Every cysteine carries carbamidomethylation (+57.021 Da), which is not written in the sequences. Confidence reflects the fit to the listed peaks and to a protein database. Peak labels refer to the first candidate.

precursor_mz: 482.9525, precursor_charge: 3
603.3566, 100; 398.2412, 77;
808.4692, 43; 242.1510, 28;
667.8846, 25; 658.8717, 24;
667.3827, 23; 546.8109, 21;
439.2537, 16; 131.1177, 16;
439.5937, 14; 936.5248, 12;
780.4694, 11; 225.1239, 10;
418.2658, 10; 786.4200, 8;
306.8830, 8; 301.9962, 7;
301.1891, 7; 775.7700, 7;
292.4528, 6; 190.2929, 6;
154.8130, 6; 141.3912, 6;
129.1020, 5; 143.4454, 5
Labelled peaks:
301.1891: y3 +PGK
398.2412: y4 +P
546.8109: y11++
603.3566: y12++ +L
667.3827: y13++ +Q
242.1510: b2 +LQ
129.1020: y1-H2O
658.8717: y13-NH3++
225.1239: b2-NH3
667.8846: y13++ M+1
Candidate: LQLGRPSTPVPPGK (0.90)
PTMs: none
Matched intensity: 64%
Backbone bonds with an ion: 5 of 13
Residues the ladder does not order: G4-V10, P12-K14

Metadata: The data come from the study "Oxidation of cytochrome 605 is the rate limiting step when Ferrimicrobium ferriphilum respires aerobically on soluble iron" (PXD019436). Sample origin: Ferrimicrobium acidiphilum DSM 19497. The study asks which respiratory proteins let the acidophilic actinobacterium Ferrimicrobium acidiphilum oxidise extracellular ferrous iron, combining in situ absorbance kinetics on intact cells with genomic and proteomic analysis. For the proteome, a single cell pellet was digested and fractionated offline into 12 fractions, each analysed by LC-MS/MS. Experimental condition: strain: DSM 19497; material: cells. Protein digestion was performed with trypsin. Peptides were fragmented with HCD and the spectra were recorded on Orbitrap Fusion.